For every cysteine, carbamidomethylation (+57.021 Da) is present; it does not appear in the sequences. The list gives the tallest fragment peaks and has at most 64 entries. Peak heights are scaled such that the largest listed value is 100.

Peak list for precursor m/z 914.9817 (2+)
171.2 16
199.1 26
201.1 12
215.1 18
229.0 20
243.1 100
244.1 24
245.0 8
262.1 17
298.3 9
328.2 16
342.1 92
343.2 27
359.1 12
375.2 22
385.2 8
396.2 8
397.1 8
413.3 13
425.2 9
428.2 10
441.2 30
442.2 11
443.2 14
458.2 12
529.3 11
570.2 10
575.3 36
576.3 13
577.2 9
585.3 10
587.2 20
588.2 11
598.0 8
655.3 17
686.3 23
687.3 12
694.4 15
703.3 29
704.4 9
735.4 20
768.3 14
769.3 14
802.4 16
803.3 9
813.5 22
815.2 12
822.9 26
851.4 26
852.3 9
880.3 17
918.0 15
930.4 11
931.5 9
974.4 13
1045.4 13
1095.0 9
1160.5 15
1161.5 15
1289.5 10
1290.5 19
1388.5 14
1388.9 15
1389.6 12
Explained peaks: 215.1 = a2 | 243.1 = b2 | 262.1 = y2 | 342.1 = b3 | 375.2 = y3 | 413.3 = a4 | 441.2 = b4 | 442.2 = b4 isotope | 575.3 = y5 | 576.3 = y5 isotope | 703.3 = y6 | 704.4 = y6 isotope | 802.4 = y7 | 803.3 = y7 isotope | 930.4 = y8 | 931.5 = y8 isotope | 1045.4 = y9 | 1160.5 = y10 | 1289.5 = y11 | 1388.5 = y12
Candidates, best first:
- LEVVVEDDQVQTVIDK - very strong
Elemental formula: C79H133N19O30; Mass error: +1.2 ppm; Explained intensity: 43%; Bond coverage: 12 of 15; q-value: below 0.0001

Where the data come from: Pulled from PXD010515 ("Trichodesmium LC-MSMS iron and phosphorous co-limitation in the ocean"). Organism(s): Trichodesmium erythraeum IMS101. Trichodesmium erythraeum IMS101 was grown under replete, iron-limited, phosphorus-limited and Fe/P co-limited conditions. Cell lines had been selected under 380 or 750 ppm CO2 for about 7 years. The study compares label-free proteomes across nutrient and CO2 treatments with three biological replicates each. Conditions of this sample: strain: IMS101. The peptides result from digestion with trypsin. Note that the instrument was Orbitrap Fusion. Fragment masses are of low resolution, good to about 0.5 m/z.